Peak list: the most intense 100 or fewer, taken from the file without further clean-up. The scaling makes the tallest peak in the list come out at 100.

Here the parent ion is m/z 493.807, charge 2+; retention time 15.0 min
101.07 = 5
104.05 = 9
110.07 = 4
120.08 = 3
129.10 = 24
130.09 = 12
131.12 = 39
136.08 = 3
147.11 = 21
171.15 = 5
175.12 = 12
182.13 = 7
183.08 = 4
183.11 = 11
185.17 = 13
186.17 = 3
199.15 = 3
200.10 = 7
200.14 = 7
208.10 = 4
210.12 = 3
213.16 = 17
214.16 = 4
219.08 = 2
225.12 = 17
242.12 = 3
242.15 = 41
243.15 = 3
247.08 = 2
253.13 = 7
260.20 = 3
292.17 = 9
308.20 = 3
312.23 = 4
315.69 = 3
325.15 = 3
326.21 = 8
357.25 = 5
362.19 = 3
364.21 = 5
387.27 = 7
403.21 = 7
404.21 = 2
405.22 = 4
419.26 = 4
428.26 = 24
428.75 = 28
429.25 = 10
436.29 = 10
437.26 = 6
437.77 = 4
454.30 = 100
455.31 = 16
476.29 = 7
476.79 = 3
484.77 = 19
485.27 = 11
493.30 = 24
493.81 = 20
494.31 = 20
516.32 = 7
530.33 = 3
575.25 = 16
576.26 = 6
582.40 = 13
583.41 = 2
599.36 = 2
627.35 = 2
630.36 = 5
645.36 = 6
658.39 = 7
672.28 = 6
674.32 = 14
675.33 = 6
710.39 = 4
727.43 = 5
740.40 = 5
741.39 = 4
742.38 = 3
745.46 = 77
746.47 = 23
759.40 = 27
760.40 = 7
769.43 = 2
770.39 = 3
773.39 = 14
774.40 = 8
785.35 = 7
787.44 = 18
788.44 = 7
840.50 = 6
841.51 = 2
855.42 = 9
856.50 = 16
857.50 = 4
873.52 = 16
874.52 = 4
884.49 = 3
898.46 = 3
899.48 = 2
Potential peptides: {"LQYKPPIK": 0.99}
Calculated monoisotopic mass: 985.5961 Da
Intensity explained: 53%
Bonds covered: 7 of 7
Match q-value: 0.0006
Protein match: Uncharacterized protein (SAMN02745219_01085, A0A1M6E0V1)
Residues: 77-84
Measured neutral mass: 985.599 Da
Residues the ladder does not order: none
Peak annotations: 147.11 y1, 260.20 y2, 357.25 y3, 454.30 y4, 582.40 y5, 745.46 y6, 873.52 y7, 437.26 y7^2, 242.15 b2, 405.22 b3, 630.36 b5, 315.69 b5^2, 364.21 b6^2, 840.50 b7, 129.10 y1-H2O, 130.09 y1-NH3, 436.29 y4-H2O, 856.50 y7-NH3, 428.75 y7-NH3^2, 225.12 b2-NH3, 710.39 b6-NH3, 214.16 a2, 493.81 p^2, 292.17 YK internal, 308.20 PPI internal, 101.07 imm Q, 136.08 imm Y, 243.15 b2 M+1, 429.25 y7-NH3^2 M+1, 437.77 y7^2 M+1, 455.31 y4 M+1, 494.31 p^2 M+1, 583.41 y5 M+1, 746.47 y6 M+1, 841.51 b7 M+1, 857.50 y7-NH3 M+1, 874.52 y7 M+1

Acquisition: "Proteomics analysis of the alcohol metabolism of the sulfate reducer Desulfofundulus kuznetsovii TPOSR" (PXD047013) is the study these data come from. Source species: Desulfofundulus sp. TPOSR. Sample conditions: strain: TPOSR (DSM 110707); genome: GCF_011393055.1; material: cells; treatment: lactate (20 mM) as electron donor; time: mid-exponential phase. Proteins were digested with trypsin. For these measurements the instrument was Orbitrap Exploris 480 and fragmentation was done by HCD.